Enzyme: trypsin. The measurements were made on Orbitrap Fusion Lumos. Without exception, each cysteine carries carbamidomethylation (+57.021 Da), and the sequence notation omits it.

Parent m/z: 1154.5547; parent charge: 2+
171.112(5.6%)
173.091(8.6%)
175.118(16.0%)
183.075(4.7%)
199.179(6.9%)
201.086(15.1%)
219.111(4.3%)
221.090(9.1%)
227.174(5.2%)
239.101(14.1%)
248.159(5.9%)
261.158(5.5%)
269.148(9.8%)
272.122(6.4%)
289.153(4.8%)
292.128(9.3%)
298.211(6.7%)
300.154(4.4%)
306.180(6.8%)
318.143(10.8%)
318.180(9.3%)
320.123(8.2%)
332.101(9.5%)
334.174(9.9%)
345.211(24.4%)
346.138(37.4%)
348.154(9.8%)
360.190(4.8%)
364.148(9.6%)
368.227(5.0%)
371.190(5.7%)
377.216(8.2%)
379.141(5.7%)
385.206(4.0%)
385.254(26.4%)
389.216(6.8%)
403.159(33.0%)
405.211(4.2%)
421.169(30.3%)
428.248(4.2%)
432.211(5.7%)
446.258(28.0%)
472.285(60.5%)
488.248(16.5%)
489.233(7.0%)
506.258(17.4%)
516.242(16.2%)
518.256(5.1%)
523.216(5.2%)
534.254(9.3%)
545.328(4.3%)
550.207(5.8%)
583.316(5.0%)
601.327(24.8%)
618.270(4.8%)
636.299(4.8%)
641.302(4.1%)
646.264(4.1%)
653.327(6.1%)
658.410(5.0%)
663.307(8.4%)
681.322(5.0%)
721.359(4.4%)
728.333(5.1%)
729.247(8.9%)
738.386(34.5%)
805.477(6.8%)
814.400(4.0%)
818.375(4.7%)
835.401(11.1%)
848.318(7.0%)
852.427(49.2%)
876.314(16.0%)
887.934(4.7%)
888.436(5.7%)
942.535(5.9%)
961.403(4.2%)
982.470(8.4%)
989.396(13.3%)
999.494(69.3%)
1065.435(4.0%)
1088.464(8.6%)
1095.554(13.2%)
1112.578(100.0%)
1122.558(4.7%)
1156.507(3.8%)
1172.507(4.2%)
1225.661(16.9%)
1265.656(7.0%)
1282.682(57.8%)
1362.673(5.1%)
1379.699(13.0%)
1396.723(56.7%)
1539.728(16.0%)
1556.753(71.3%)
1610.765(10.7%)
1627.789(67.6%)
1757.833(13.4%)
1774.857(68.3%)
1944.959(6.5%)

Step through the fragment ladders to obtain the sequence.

The precursor ion (m/z 1154.5547, charge 2+) has a neutral mass of 2307.095 Da.

From the C-terminus, the y series, with water plus one proton (19.018) as its origin:
y1 175.118: +156.100 = R
y3 385.254: +210.136 = maybe L/I + P; order not shown
y4 472.285: +87.031 = S
y5 601.327: +129.042 = E
y6 738.386: +137.059 = H
y7 852.427: +114.041 = N
y8 999.494: +147.067 = F
y9 1112.578: +113.084 = L/I
y10 1225.661: +113.083 = L/I
y11 1282.682: +57.021 = G
y12 1396.723: +114.041 = N
y13 1556.753: +160.030 = C(+57.02)
y14 1627.789: +71.036 = A
y15 1774.857: +147.068 = F
y17 1944.959: +170.102 = maybe A + V, or G + L/I; order not shown
From the final y ion to the whole peptide (MH+): 363.14 = an open gap

b series, N-terminal end first, starting from the mass of a proton (1.007):
b2 201.086: +200.079 = maybe A + E; order not shown
b3 364.148: +163.062 = Y
b4 421.169: +57.021 = G
b5 534.254: +113.085 = L/I
b6 681.322: +147.068 = F

From these steps alone: <200.079>YGLFACNGLLFNHES<210.136>R. L stands for leucine or isoleucine, which have the same mass.

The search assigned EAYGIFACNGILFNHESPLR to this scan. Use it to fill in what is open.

Gap 200.079 -> EA (200.080)
Gap 210.136 -> PL (210.137)
Calculated mass 2307.111 Da; observed 2307.095 Da.

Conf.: confident, 99%
Assigned peaks:
171.112,int GI
173.091,a2
175.118,y1
183.075,b2-H2O
199.179,int IL-CO
201.086,b2
219.111,int FA
221.090,int YG
227.174,int IL
261.158,int IF
292.128,int AYG
318.180,int GIF
332.101,int CNG
334.174,int YGI
346.138,b3-H2O
364.148,b3
368.227,y3-NH3
379.141,int FAC
385.254,y3
389.216,int GIFA
403.159,b4-H2O
405.211,int AYGI
421.169,b4
472.285,y4
506.258,a5
516.242,b5-H2O
534.254,b5
583.316,y5-H2O
601.327,y5
653.327,a6
663.307,b6-H2O
681.322,b6
721.359,y6-NH3
738.386,y6
814.400,y14^2
835.401,y7-NH3
852.427,y7
887.934,y15^2
888.436,y15^2 M+1
982.470,y8-NH3
999.494,y8
1065.435,b10-H2O
1095.554,y9-NH3
1112.578,y9
1225.661,y10
1265.656,y11-NH3
1282.682,y11
1379.699,y12-NH3
1396.723,y12
1539.728,y13-NH3
1556.753,y13
1610.765,y14-NH3
1627.789,y14
1757.833,y15-NH3
1774.857,y15
1944.959,y17